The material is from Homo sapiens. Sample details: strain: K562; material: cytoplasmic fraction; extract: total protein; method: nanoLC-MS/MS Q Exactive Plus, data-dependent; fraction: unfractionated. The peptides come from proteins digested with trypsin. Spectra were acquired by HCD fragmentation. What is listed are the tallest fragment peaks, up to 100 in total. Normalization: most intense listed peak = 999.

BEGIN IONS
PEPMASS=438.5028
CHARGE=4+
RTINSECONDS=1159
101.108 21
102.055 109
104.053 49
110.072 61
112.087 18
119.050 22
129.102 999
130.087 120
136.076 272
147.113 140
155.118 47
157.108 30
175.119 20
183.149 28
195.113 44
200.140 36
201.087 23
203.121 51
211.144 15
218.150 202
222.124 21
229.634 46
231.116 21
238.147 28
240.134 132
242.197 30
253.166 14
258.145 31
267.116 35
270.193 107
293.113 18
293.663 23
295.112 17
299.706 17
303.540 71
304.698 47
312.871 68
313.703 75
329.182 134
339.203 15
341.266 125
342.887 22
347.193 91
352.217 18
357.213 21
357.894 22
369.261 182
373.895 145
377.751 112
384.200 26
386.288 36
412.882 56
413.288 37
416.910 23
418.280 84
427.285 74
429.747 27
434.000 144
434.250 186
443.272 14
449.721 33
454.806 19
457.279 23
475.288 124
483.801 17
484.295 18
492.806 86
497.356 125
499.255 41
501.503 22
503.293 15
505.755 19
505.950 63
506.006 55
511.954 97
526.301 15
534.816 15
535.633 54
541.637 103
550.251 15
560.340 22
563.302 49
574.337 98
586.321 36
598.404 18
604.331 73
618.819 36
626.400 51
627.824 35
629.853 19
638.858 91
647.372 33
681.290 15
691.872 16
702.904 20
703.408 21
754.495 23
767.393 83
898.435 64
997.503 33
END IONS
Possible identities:
* RLVKEKVMYEKEAK (99%)
Elemental formula: C78H135N21O22S | Calculated monoisotopic mass: 1749.9811 Da | Explained intensity: 81% | Cleavages seen: 12 of 13 | From protein: Tubulin-specific chaperone A (TBCA, O75347) | Location: 18-31 | Organism: Homo sapiens
Assigned peaks:
mz,ion
101.11,immonium K
102.06,immonium E
104.05,immonium M
112.09,immonium R-17
129.10,y1-18
130.09,y1-17
136.08,immonium Y
147.11,y1
200.14,y2-18
201.09,int(EA)
203.12,int(VM-28)
218.15,y2
229.63,y4-17^2+
231.12,int(VM)
238.15,y4^2+
240.13,int(KE-18)
242.20,a2
253.17,b2-17
258.15,int(KE)
267.12,int(MY-28)
270.19,b2
293.11,int(YE)
293.66,y5-18^2+
295.11,int(MY)
304.70,b5-18^2+
313.70,b5^2+
329.18,y3-18
339.20,int(VKE-18)
341.27,a3
347.19,y3
357.21,int(VKE)
369.26,b3
377.75,b6^2+
384.20,y6^2+
418.28,b7-18^2+
427.29,b7^2+
434.00,precursor-18^4+
434.25,precursor-17^4+
449.72,y7^2+
457.28,y4-18
475.29,y4
483.80,b8-18^2+
484.30,b8-17^2+
492.81,b8^2+
497.36,b4
499.26,y8^2+
511.95,b12^3+
535.63,b13^3+
550.25,int(YEKE)
563.30,y9^2+
574.34,b9^2+
586.32,y5-18
598.40,a5
604.33,y5
618.82,y10-18^2+
626.40,b5
627.82,y10^2+
629.85,b10-18^2+
638.86,b10^2+
691.87,y11^2+
702.90,b11^2+
703.41,b11^2+ M+1
754.50,b6
767.39,y6
898.44,y7
997.50,y8